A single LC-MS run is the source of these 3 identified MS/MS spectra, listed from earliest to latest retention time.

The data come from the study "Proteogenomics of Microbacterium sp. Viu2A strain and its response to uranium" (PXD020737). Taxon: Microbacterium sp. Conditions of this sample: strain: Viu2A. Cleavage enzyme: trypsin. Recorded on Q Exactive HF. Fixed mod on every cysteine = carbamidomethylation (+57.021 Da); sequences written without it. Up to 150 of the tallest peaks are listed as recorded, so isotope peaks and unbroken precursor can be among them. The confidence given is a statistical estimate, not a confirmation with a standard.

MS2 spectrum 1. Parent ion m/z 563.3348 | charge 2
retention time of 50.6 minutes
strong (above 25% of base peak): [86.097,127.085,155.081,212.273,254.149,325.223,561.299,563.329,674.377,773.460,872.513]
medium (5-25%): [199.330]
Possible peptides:
- GPVVVLAGAGTGK | fairly confident, 90%
Calculated mass: 1124.6554 Da; Precursor mass error: -0.3 ppm; Bonds covered: 5 of 12
Identified fragments:
- 561.299: y7
- 674.377: y8
- 773.460: y9
- 872.513: y10
- 155.081: b2
- 254.149: b3
- 127.085: a2
- 86.097: immonium L/I

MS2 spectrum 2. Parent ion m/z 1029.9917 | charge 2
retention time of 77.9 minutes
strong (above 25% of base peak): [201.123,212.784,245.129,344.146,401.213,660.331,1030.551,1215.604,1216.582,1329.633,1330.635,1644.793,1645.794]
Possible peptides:
- DIDAPFANGEQLQSTAPER | fairly confident, 90%
Calculated mass: 2057.9654 Da; Precursor mass error: +1.7 ppm; Bonds covered: 6 of 18
Identified fragments:
- 401.213: y3
- 660.331: y6
- 1215.604: y11
- 1329.633: y12
- 1644.793: y15
- 344.146: b3
- 201.123: a2
- 245.129: int PF
- 1330.635: y12 iso1

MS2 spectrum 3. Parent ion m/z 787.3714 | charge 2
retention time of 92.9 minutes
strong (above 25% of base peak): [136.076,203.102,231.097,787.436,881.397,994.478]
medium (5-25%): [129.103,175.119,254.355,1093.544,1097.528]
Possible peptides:
- TEYSVISDVEEFR | fairly confident, 90%
Calculated mass: 1572.7308 Da; Precursor mass error: -1.6 ppm; Bonds covered: 5 of 12
Identified fragments:
- 175.119: y1
- 881.397: y7
- 1093.544: y9
- 231.097: b2
- 994.478: b9
- 203.102: a2
- 136.076: immonium Y